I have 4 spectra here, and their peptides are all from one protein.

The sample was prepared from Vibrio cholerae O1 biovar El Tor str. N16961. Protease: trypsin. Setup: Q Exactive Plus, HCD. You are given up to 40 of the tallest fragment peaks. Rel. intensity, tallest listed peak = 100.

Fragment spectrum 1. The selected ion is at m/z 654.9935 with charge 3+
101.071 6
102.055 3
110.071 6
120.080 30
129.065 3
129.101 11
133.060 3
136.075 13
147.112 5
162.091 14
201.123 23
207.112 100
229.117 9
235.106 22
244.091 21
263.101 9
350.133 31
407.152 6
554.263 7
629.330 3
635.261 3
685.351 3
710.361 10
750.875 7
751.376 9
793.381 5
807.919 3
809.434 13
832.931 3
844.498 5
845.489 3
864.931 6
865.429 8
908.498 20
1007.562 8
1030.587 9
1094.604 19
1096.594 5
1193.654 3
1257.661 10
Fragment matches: imm. Q (101.071), imm. F (120.080), y1-H2O (129.101), imm. Y (136.075), y1 (147.112), int DI-CO (201.123), a2 (207.112), int DI (229.117), b2 (235.106), int DQ (244.091), int FD (263.101), b3 (350.133), int DQY (407.152), y4 (554.263), y10²⁺ (629.330), y5 (710.361), y12²⁺ (750.875), y12²⁺ iso1 (751.376), y6 (809.434), y14-CH4SO²⁺ (832.931), y7-CH4SO (844.498), y14²⁺ (864.931), y14²⁺ iso1 (865.429), y7 (908.498), y8 (1007.562), y9 (1094.604), y10-CH4SO (1193.654), y10 (1257.661)
Rank 1: SFDIDQYSVVVRPM[+15.9949]YK [0.99]

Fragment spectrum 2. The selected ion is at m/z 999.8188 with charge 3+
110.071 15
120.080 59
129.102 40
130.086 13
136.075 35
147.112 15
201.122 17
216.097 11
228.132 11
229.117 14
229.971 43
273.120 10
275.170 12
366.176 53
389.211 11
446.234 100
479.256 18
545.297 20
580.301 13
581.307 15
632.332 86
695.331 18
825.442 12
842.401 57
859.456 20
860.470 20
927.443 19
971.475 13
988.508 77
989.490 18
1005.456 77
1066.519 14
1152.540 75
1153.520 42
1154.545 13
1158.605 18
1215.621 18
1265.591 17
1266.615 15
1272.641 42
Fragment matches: imm. H (110.071), imm. F (120.080), y1-H2O (129.102), y1-NH3 (130.086), imm. Y (136.075), y1 (147.112), a2 (201.122), int NT (216.097), int LN (228.132), b2 (229.117), int GTGG (273.120), y2 (275.170), b3 (366.176), y3 (389.211), y4 (446.234), b4 (479.256), y5 (545.297), b5 (580.301), y6 (632.332), b6 (695.331), b7 (842.401), y8 (859.456), y9-NH3 (971.475), y9 (988.508), b8 (1005.456), b9 (1152.540), y11 (1158.605), y12 (1215.621), b10 (1265.591), y13 (1272.641)
Rank 1: DIHITDFYFLNTSGTGGGIENLSVGNQK [0.99]

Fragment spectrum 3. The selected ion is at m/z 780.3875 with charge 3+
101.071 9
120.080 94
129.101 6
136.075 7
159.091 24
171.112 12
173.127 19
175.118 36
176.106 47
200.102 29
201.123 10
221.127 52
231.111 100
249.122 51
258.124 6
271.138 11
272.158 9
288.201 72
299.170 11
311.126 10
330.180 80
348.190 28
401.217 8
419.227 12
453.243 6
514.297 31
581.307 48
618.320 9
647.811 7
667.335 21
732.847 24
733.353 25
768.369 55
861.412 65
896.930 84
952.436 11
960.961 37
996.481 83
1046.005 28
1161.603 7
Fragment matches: imm. Q (101.071), imm. F (120.080), imm. W (159.091), int VA (171.112), int TV-CO (173.127), y1 (175.118), int AQ (200.102), int TV (201.123), a2 (221.127), b2-H2O (231.111), b2 (249.122), int AW (258.124), int AQA (271.138), int TVA (272.158), y2 (288.201), int VAQ (299.170), b3-H2O (330.180), b3 (348.190), b4-H2O (401.217), b4 (419.227), y4 (514.297), y9²⁺ (581.307), b6 (618.320), y11²⁺ (667.335), y12²⁺ (732.847), y12²⁺ iso1 (733.353), y13²⁺ (768.369), y14²⁺ (861.412), y15²⁺ (896.930), y16-NH3²⁺ (952.436), y16²⁺ (960.961), y17²⁺ (996.481), y18²⁺ (1046.005), y9 (1161.603)
Rank 1: FTVAQAWAMGDSFWARPELR [0.99]

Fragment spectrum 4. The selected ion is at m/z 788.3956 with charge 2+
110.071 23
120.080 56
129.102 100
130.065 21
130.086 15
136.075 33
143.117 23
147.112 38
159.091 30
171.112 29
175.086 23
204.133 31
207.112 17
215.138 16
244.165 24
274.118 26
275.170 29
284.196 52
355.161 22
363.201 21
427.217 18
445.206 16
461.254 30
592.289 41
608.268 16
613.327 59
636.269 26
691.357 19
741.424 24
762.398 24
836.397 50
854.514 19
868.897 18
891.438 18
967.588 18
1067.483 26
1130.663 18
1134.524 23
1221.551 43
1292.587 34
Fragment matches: y1-H2O (129.102), y1-NH3 (130.086), a2 (143.117), y1 (147.112), imm. W (159.091), b2 (171.112), y2 (204.133), y3 (275.170), b3 (284.196), y4 (461.254), y5 (592.289), y6 (691.357), y7 (762.398), y8 (891.438), y10 (1134.524), y11 (1221.551), y12 (1292.587)
Rank 1: GLLASDQEAVMWAGK [0.99]

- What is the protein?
  Maltoporin (lamB, Q56652).

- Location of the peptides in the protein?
  GLLASDQEAVMWAGK (108-122), DIHITDFYFLNTSGTGGGIENLSVGNQK (129-156), SFDIDQYSVVVRPMYK (312-327), FTVAQAWAMGDSFWARPELR (361-380).

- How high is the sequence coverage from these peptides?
  19% coverage, from 79 of 412 residues.